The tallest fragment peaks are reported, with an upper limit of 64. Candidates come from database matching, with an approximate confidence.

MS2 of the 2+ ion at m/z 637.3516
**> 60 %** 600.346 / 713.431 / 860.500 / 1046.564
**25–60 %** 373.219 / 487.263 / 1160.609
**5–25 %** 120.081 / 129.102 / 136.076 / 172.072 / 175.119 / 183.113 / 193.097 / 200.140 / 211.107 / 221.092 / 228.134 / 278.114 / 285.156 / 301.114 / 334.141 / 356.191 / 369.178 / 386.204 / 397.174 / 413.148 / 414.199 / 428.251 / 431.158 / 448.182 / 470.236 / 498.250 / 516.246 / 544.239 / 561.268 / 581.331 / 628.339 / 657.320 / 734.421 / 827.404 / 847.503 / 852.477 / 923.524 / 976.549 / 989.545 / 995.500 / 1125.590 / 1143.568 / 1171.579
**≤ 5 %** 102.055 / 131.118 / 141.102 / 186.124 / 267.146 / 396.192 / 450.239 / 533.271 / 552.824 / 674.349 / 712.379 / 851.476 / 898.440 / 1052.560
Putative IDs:
1. INGEFIINPTR (99%)
PTMs: none
Molecular formula: C57H92N16O17
Calculated monoisotopic mass: 1272.6826 Da
Explained intensity: 72%
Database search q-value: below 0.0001
Protein match: Polyribonucleotide nucleotidyltransferase (pnp, F0RB86)
Position in protein: 158-168
Taxon: Cellulophaga lytica
Measured neutral mass: 1272.689 Da
Residues whose order the peaks leave open: P9-T10
Interpreted peaks: 102.055: immonium E | 120.081: immonium F | 172.072: internal NG | 175.119: y1 | 200.140: a2 | 211.107: b2-NH3 | 228.134: b2 | 267.146: b3-H2O | 285.156: b3 | 301.114: internal NGE | 334.141: internal GEF | 356.191: y3-NH3 | 373.219: y3 | 386.204: a4 | 396.192: b4-H2O | 397.174: b4-NH3 | 414.199: b4 | 448.182: internal NGEF | 470.236: y4-NH3 | 487.263: y4 | 533.271: a5 | 544.239: b5-NH3 | 561.268: b5 | 600.346: y5 | 628.339: precursor-H2O++ | 657.320: b6-NH3 | 674.349: b6 | 713.431: y6 | 860.500: y7 | 989.545: y8 | 1046.564: y9 | 1160.609: y10
Looks chimeric with: LGKEIDVFVVR [z=2] - 428.251: b4 | 734.421: y6 | 847.503: y7 | 976.549: y8

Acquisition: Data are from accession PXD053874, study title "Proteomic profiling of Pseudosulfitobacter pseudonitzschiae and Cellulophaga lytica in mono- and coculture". Species listed for the study: Cellulophaga lytica and Pseudosulfitobacter pseudonitzschiae. Proteins were digested with trypsin. Fragmentation was carried out by HCD, with Orbitrap Exploris 480 as the instrument.